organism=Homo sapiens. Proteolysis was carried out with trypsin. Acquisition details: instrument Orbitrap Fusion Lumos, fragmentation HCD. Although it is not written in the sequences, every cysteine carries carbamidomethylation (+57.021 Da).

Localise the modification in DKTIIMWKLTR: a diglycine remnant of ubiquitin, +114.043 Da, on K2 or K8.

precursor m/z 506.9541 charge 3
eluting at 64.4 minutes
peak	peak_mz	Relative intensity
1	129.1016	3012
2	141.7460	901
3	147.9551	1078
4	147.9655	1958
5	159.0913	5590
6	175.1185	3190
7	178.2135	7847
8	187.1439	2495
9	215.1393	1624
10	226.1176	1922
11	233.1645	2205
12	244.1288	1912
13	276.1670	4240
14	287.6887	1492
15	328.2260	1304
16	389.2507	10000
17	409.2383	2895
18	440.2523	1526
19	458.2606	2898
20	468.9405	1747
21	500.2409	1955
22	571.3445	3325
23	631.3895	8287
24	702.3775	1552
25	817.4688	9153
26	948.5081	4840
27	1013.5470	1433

K8 accounts for y4 at 631.3895, y5 at 817.4688 and y6 at 948.5081, which K2 cannot do. With the modification at K8, the peptide reads DKTIIMWK[GG]LTR.

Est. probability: 99%
Fragment assignments:
mz,ion
159.0913,immonium W
175.1185,y1
187.1439,internal-TI-CO
215.1393,internal-TI
226.1176,b2-H2O
244.1288,b2
276.1670,y2
328.2260,internal-TII
389.2507,y3
409.2383,y5++
440.2523,b4-H2O
458.2606,b4
571.3445,b5
631.3895,y4
817.4688,y5
948.5081,y6